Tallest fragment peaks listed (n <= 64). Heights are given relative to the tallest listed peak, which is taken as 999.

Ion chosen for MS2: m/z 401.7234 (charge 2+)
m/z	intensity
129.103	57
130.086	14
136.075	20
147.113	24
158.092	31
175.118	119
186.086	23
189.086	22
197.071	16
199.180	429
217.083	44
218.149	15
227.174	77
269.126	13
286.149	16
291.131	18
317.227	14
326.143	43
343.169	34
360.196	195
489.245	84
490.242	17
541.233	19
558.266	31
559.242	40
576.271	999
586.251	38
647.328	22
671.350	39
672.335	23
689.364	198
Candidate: LLSEGQR
Probability correct: 99%
Monoisotopic mass: 801.4345 Da; Share of listed intensity explained: 81%; Cleavages seen: 4 of 6; From protein: Dipeptidyl peptidase 2 (Dpp7, Q9EPB1); Protein positions: 306-312; Organism: Rattus norvegicus; Measured neutral mass: 801.432 Da
Fragment assignments:
* 576.271 = y5
* 199.180 = a2
* 360.196 = y3
* 175.118 = y1
* 489.245 = y4
* 227.174 = b2
* 217.083 = int(SE)
* 559.242 = y5-NH3
* 671.350 = y6-H2O
* 343.169 = y3-NH3
* 558.266 = y5-H2O
* 158.092 = y1-NH3
* 186.086 = int(GQ)
* 672.335 = y6-NH3
* 189.086 = int(SE-CO)
* 286.149 = y2-NH3

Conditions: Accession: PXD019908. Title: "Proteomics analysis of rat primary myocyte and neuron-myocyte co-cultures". The sample is from Rattus norvegicus. The study asks how sympathetic neurons affect cardiomyocyte network dynamics and conduction, using neonatal rat cardiomyocyte monocultures and sympathetic stellate neuron–cardiomyocyte co-cultures. Label-free proteomics compared co-cultures with myocyte monocultures. Only the co-culture runs are in this set. Digested with trypsin. MS/MS acquired on Q Exactive.